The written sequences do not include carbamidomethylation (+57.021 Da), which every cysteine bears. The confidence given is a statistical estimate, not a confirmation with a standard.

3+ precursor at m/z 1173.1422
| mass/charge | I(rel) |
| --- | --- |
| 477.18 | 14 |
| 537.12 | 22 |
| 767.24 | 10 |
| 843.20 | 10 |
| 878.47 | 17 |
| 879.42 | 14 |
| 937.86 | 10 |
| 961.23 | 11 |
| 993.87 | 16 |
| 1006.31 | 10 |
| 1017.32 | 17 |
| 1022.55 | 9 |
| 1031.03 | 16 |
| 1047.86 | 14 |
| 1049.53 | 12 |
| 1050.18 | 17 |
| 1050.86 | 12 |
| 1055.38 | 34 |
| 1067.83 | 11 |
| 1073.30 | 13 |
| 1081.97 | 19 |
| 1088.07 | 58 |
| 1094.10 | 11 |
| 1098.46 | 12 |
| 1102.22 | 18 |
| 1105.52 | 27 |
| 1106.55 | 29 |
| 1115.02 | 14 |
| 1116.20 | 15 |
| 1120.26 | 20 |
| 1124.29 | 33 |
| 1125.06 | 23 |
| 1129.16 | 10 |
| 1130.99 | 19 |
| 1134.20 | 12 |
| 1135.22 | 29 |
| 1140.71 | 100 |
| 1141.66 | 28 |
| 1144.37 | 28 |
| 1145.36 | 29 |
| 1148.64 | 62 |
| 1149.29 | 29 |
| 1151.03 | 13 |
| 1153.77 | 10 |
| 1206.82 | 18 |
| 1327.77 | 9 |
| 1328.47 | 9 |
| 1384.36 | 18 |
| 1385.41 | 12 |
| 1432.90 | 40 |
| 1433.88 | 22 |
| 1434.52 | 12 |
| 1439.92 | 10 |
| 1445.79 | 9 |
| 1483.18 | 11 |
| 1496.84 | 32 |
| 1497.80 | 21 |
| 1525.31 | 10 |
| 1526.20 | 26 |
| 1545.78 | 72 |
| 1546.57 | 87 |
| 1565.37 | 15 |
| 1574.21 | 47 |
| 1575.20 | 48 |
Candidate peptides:
* GAELGPEPLELSDS(+79.97)GDDAGWEDEDADTEPAHGR (65%)
* GAELGPEPLELS(+79.97)DSGDDAGWEDEDADTEPAHGR (25%)
These differ only in where the modification sits.
Organism: Mus musculus; Precursor neutral mass: 3516.405 Da
Fragment matches (first sequence):
537.12,y5
767.24,y7
477.18,y9++
878.47,y16++
993.87,y18++
1105.52,y20++
1206.82,y22++
1327.77,y24++
1384.36,y25++
1432.90,y26++
1545.78,y28++
1031.03,y28+++
1574.21,y29++
1106.55,b11
1525.31,y29-H3PO4++
1526.20,b30-H3PO4++
1496.84,y28-H3PO4++ or y27++
1140.71,parent-H3PO4+++

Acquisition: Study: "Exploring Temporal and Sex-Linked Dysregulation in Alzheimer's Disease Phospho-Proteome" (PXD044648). The sample comes from Mus musculus. The sample: material: hippocampus; time: 9 months of age; extract: TiO2-enriched phosphopeptides. Proteolysis was carried out with trypsin. Which instrument and fragmentation? LTQ Orbitrap Elite and CID. Fragment masses are of low resolution, good to about 0.5 m/z.